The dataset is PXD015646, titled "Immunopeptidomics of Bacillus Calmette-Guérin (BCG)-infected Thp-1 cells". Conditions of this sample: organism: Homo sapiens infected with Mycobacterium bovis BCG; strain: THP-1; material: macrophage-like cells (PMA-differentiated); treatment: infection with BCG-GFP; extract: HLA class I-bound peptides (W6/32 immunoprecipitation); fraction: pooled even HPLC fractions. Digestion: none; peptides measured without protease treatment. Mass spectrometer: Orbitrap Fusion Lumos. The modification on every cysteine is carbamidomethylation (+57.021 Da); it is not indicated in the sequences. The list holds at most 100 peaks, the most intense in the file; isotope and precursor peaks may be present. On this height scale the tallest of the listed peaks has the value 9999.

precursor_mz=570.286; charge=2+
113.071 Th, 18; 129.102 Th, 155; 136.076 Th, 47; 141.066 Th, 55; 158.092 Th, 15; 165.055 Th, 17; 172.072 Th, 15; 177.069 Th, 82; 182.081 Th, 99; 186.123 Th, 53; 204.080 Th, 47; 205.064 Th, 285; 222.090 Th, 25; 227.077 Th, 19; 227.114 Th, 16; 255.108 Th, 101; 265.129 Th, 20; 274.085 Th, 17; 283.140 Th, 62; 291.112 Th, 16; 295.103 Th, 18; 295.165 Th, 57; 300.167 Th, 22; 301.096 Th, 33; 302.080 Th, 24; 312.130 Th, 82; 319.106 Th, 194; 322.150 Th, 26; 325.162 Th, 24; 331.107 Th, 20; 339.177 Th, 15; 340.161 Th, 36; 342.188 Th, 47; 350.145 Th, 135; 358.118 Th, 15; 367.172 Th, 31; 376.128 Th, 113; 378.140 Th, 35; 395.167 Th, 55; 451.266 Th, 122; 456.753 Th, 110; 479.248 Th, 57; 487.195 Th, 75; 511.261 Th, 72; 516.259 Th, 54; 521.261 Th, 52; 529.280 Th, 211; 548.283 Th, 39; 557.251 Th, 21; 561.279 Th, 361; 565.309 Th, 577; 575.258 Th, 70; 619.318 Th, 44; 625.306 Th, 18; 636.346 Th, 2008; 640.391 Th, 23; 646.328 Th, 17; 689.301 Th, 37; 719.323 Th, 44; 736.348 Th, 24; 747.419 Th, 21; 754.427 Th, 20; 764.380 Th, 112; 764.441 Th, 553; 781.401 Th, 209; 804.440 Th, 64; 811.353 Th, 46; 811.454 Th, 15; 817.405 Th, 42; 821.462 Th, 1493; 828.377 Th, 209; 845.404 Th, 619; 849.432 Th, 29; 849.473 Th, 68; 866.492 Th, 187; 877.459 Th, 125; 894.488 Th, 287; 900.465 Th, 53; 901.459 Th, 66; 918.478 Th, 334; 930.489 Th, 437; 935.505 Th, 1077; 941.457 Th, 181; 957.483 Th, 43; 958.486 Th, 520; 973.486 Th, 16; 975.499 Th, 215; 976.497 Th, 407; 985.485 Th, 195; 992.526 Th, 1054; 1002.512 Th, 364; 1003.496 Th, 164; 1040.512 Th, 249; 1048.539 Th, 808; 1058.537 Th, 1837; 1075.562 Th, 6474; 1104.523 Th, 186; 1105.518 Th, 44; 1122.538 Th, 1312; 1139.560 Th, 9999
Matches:
* M[Oxidation]GNGKANRLY (confidence 0.99)
Elemental formula: C47H78N16O15S
Calculated mass: 1138.5553 Da
Cleavages seen: 9 of 9
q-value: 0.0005
From protein: Stromal membrane-associated protein 2 (SMAP2, Q8WU79)
Observed mass: 1138.557 Da
Order not shown by the fragments: none
Identified fragments:
- 1139.560: parent
- 636.346: y5
- 821.462: y7
- 935.505: y8
- 992.526: y9
- 845.404: b8
- 565.309: y4
- 764.441: y6
- 958.486: b9
- 930.489: a9
- 561.279: parent-H2O++
- 918.478: y8-NH3
- 894.488: b9-CH4SO
- 205.064: b2
- 975.499: y9-NH3
- 828.377: b8-NH3
- 781.401: b8-CH4SO
- 319.106: b3
- 941.457: b9-NH3
- 451.266: y3
- 376.128: b4
- 255.108: b3-CH4SO
- 182.081: y1
- 312.130: b4-CH4SO
- 177.069: a2
- 487.195: b5-NH3
- 511.261: b6-CH4SO
- 575.258: b6
- 804.440: y7-NH3
- 295.165: y2
- 141.066: b2-CH4SO
- 136.076: imm Y
- 342.188: internal ANR
- 619.318: y5-NH3
- 817.405: a8
- 548.283: y4-NH3
- 689.301: b7
- 301.096: b3-H2O
- 302.080: b3-NH3
- 300.167: internal NGK
- 747.419: y6-NH3
- 557.251: b6-H2O
- 625.306: b7-CH4SO
- 291.112: a3
- 358.118: b4-H2O